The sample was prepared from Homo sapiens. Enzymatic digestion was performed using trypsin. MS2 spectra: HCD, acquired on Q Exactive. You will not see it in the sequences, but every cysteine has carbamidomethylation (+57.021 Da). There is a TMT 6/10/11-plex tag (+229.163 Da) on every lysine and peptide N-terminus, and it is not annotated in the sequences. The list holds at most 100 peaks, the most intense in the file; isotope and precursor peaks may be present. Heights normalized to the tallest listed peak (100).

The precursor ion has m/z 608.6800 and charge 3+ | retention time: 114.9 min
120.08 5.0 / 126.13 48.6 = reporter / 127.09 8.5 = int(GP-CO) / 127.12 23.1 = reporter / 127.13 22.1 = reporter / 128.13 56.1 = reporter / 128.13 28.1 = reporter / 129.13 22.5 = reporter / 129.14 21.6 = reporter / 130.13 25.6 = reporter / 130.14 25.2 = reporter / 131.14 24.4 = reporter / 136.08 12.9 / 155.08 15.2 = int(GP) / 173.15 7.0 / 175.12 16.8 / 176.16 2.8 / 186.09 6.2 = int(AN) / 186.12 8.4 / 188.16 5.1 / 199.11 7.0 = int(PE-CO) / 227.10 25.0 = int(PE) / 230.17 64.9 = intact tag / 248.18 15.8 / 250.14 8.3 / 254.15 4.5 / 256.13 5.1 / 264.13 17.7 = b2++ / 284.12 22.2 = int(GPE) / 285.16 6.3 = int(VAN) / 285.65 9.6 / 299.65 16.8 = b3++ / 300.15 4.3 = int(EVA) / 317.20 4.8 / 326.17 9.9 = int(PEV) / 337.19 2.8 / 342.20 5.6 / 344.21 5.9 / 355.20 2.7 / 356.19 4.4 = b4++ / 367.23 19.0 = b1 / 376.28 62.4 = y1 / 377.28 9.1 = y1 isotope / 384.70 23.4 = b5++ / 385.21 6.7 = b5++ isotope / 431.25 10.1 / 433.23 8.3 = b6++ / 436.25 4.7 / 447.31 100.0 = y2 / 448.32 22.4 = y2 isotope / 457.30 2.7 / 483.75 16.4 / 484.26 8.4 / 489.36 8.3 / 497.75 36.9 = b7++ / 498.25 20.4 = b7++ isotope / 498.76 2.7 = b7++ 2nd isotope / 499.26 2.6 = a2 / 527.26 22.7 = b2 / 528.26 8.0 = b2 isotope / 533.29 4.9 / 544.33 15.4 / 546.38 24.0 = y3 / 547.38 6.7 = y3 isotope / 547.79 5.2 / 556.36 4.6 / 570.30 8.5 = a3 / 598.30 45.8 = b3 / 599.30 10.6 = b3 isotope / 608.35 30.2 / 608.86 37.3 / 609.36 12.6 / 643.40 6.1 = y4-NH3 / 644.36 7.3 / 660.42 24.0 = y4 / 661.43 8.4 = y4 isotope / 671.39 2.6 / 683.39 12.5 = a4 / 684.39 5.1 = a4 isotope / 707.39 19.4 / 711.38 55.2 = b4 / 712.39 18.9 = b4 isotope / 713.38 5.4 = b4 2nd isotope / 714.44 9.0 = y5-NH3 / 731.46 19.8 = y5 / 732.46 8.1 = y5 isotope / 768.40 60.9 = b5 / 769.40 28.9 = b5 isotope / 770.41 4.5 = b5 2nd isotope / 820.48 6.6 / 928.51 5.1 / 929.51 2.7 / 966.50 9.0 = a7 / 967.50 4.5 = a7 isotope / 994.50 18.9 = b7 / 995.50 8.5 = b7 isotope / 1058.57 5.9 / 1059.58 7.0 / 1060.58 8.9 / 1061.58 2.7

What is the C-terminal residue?
K, lysine.

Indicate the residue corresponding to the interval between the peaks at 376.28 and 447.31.
The gap comes to 71.03. The residue that fits is alanine (A), residue mass 71.04.

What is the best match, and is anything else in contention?
HCALGPEVANVAK, probability 99%

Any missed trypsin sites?
Missed cleavages: none.

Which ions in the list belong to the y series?
y1, y2, y3, y4 and y5.